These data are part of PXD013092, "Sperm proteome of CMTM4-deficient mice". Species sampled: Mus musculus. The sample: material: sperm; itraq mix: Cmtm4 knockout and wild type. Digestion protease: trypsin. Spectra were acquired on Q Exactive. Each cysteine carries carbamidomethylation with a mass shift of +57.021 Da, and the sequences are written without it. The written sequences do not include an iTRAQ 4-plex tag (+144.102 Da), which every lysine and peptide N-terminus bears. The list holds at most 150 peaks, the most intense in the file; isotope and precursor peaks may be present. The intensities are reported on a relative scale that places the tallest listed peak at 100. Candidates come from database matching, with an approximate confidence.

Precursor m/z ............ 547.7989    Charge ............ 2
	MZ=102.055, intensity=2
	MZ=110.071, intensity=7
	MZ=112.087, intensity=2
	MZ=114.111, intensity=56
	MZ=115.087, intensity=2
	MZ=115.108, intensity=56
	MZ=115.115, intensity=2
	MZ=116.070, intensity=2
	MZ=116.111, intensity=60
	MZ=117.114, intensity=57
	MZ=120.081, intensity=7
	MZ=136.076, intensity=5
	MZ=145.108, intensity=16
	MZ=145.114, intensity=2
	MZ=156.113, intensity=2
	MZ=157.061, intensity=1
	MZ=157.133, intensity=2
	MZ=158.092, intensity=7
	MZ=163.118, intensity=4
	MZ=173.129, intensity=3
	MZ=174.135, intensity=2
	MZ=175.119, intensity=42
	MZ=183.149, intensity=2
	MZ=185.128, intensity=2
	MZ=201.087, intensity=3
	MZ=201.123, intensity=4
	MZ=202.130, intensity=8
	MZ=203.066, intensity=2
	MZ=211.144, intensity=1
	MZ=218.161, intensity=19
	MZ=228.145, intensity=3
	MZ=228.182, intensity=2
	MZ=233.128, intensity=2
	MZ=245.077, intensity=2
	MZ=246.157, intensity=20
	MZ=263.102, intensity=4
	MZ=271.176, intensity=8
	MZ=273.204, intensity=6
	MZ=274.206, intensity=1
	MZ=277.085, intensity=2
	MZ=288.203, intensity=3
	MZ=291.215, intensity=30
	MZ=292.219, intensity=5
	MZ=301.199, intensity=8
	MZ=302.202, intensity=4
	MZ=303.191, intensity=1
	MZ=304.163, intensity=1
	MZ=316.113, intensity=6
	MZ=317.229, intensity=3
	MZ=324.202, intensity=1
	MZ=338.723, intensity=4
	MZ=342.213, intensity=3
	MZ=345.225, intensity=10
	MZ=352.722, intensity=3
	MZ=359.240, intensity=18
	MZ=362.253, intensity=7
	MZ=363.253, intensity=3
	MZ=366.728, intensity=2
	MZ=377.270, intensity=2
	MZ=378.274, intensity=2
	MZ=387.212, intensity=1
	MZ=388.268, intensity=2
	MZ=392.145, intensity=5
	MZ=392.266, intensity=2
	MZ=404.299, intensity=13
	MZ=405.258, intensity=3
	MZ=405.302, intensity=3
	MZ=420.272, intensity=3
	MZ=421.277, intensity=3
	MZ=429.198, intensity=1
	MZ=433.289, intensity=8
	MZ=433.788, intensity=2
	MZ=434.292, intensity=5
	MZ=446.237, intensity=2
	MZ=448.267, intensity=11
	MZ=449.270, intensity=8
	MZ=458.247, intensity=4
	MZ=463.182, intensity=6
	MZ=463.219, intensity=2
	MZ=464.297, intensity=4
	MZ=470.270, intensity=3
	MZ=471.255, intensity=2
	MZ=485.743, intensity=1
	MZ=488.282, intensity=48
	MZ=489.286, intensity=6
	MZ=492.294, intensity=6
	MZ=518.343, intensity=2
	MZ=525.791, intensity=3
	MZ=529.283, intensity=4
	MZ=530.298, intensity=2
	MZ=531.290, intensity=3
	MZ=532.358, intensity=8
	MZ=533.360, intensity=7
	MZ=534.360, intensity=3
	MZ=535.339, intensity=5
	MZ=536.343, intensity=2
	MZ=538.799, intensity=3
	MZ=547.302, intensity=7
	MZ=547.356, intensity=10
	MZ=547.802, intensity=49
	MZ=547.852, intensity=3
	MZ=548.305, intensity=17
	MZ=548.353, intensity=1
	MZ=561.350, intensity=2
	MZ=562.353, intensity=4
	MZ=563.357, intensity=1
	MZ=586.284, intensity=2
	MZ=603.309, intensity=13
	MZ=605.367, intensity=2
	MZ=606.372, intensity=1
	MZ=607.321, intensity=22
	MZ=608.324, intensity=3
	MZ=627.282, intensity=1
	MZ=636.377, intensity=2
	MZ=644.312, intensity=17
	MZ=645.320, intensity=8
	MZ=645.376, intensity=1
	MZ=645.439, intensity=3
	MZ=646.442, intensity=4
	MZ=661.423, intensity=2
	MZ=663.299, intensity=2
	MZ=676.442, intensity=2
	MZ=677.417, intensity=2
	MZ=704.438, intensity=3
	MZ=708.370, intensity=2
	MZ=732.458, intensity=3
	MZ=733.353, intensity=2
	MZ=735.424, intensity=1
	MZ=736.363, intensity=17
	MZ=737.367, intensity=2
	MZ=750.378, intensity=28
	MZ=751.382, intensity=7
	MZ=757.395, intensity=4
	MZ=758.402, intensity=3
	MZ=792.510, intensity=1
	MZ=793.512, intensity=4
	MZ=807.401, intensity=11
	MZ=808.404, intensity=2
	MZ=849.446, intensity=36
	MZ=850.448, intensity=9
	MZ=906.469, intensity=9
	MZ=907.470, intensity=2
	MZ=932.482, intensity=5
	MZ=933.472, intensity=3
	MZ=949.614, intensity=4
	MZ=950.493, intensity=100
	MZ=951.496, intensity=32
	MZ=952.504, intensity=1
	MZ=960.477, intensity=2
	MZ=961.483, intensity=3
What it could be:
  TVFDEAIR	very high, 99%
Formula: C46[13C]3H79N12[15N]O15
Calculated mass: 1093.5890 Da
Error: -5.2 ppm
Intensity explained: 59%
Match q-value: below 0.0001
Labelled peaks: 102.055 [imm E]; 112.087 [imm R-NH3]; 114.111 [reporter]; 115.108 [reporter]; 115.115 [reporter]; 116.111 [reporter]; 117.114 [reporter]; 120.081 [imm F]; 145.108 [tag ion]; 157.133 [internal AI-CO]; 158.092 [y1-NH3]; 175.119 [y1]; 185.128 [internal AI]; 201.087 [internal EA]; 218.161 [a1]; 245.077 [internal DE]; 246.157 [b1]; 263.102 [internal FD]; 271.176 [y2-NH3]; 288.203 [y2]; 316.113 [internal DEA]; 317.229 [a2]; 342.213 [y3-NH3]; 345.225 [b2]; 359.240 [y3]; 392.145 [internal FDE]; 429.198 [internal DEAI]; 463.182 [internal FDEA]; 464.297 [a3]; 470.270 [y4-H2O]; 471.255 [y4-NH3]; 488.282 [y4]; 489.286 [y4 iso1]; 492.294 [b3]; 538.799 [prec-H2O++]; 547.802 [prec++]; 548.305 [prec++ iso1]; 586.284 [y5-NH3]; 603.309 [y5]; 607.321 [b4]; 608.324 [b4 iso1]; 708.370 [a5]; 733.353 [y6-NH3]; 736.363 [b5]; 737.367 [b5 iso1]; 750.378 [y6]; 751.382 [y6 iso1]; 807.401 [b6]; 808.404 [b6 iso1]; 849.446 [y7]; 850.448 [y7 iso1]